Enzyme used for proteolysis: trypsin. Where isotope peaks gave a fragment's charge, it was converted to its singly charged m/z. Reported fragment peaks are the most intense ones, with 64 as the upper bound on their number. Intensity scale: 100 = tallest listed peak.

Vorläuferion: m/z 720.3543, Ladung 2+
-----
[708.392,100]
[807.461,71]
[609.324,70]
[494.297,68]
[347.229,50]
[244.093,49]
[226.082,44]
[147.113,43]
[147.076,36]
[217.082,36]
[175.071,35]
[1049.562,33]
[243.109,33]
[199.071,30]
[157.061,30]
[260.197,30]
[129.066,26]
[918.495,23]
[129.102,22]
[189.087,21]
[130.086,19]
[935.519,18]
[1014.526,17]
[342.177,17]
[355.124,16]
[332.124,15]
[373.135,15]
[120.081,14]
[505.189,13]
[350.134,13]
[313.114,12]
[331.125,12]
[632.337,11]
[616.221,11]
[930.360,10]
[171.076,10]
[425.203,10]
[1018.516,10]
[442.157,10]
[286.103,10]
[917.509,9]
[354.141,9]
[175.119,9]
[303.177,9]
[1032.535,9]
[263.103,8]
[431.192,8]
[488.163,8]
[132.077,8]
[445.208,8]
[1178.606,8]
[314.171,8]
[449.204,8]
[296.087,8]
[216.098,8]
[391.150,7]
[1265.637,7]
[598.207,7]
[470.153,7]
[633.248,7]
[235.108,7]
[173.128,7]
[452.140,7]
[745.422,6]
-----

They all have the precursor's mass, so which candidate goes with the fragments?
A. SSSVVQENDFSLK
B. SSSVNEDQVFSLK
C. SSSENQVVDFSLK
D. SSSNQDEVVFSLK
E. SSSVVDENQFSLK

Candidate C, SSSENQVVDFSLK. Series b and y, matched ions: 8 for A, 7 for B, 15 for C, 7 for D and 7 for E.

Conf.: 99%
Assigned peaks: 708.392 = y6; 807.461 = y7; 609.324 = y5; 494.297 = y4; 347.229 = y3; 244.093 = b3-H2O; 147.113 = y1; 147.076 = a2; 217.082 = internal SE; 175.071 = b2; 1049.562 = y9; 243.109 = internal NQ; 199.071 = internal SE-H2O; 157.061 = b2-H2O; 260.197 = y2; 918.495 = y8-NH3; 129.102 = y1-H2O; 189.087 = internal SE-CO; 130.086 = y1-NH3; 935.519 = y8; 342.177 = internal NQV; 332.124 = internal DFS-H2O; 373.135 = b4-H2O; 120.081 = Imm-F; 505.189 = b5; 350.134 = internal DFS; 313.114 = internal SEN-H2O; 331.125 = internal SEN; 616.221 = b6-NH3; 917.509 = y8-H2O; 1032.535 = y9-NH3; 263.103 = internal DF; 488.163 = b5-NH3; 1178.606 = y10; 314.171 = internal VVD; 449.204 = internal VDFS; 391.150 = b4; 1265.637 = y11; 633.248 = b6; 235.108 = internal FS